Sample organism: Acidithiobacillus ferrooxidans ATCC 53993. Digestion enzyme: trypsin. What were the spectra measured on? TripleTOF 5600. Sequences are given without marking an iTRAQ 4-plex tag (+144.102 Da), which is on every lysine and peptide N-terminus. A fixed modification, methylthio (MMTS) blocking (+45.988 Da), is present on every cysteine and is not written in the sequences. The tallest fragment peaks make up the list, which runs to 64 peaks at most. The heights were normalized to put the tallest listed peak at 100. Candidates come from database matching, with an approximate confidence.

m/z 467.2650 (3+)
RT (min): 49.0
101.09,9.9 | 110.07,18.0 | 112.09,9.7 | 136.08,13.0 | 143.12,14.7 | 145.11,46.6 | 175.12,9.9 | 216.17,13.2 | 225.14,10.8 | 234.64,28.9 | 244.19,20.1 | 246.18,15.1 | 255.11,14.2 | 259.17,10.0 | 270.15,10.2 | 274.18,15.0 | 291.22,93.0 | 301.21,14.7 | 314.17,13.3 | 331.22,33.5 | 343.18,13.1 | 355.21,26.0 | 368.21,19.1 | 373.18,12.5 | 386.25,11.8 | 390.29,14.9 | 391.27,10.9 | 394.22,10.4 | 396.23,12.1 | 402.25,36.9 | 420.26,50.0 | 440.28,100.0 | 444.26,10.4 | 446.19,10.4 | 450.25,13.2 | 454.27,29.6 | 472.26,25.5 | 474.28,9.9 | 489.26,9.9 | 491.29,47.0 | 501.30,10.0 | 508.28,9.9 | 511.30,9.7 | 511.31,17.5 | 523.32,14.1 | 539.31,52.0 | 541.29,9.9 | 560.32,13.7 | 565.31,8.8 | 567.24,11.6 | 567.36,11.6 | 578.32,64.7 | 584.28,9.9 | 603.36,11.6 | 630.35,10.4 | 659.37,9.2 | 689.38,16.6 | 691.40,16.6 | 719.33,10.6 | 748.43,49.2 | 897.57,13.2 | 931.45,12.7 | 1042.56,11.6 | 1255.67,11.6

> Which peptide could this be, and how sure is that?
VSHAIGLSAEK, probability 90%

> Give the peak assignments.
{"cleaved tag": 145.11, "b_3++": 234.64, "b_4++": 270.15, "y_1": 291.22, "b_6++": 355.21, "y_2-H2O": 402.25, "y_2": 420.26, "a_3": 440.28, "y_3-NH3": 474.28, "y_3": 491.29, "a_4": 511.31, "b_4": 539.31, "y_4-H2O": 560.32, "y_4": 578.32, "b_6-H2O": 691.40, "y_6": 748.43}

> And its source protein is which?
OsmC family protein (DN052_12415, A0A2W1KLS2), residues 107 to 117.